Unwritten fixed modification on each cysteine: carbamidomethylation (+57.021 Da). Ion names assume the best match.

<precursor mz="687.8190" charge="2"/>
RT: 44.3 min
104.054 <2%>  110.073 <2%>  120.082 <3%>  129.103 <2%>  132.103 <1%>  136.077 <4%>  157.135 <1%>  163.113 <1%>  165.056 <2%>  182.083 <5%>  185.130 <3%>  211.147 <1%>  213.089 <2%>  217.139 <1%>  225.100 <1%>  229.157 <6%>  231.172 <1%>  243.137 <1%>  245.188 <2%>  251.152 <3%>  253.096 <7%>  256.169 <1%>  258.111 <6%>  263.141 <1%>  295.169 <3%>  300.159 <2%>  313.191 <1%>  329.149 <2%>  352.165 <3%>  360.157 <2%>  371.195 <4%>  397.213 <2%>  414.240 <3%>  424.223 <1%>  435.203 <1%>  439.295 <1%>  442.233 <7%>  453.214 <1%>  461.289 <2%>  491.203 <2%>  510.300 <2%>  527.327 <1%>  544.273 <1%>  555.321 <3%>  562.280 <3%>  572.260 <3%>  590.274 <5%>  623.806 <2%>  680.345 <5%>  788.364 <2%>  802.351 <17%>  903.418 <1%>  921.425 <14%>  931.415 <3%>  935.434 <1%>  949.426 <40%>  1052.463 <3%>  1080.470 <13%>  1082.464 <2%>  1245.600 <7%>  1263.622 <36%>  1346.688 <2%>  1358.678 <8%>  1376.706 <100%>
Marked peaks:
| m/z | ion |
|---|---|
| 182.083 | y(1) |
| 295.169 | y(2) |
| 253.096 | b(2) |
| 352.165 | b(3) |
| 453.214 | b(4) |
| 590.274 | b(5) |
| 802.351 | b(7) |
| 949.426 | b(8) |
| 1080.470 | b(9) |
| 435.203 | b(4)-H2O |
| 572.260 | b(5)-H2O |
| 931.415 | b(8)-H2O |
| 225.100 | a(2) |
| 562.280 | a(5) |
| 921.425 | a(8) |
| 360.157 | int(PDF) |
| 491.203 | int(PDFM) |
| 104.054 | immonium M |
| 110.073 | immonium H |
| 120.082 | immonium F |
| 136.077 | immonium Y |
Interpretation: DHVTHPDFMLY [99%]
Modified residues: none
Formula: C63H87N15O18S
Monoisotopic mass: 1373.6074 Da
Precursor mass error: +11.6 ppm
Intensity explained: 36%
Protein's organism: Schistosoma japonicum
Termini: one end was not made by the enzyme
Order not fixed by the main ion series: D1-H2, P6-D7

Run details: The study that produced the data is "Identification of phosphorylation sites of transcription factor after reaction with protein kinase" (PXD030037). The sample analysed here came from Malus domestica. Conditions of this sample: extract: in-gel chymotrypsin digest. Cleavage enzyme: chymotrypsin. Instrument used: Q Exactive.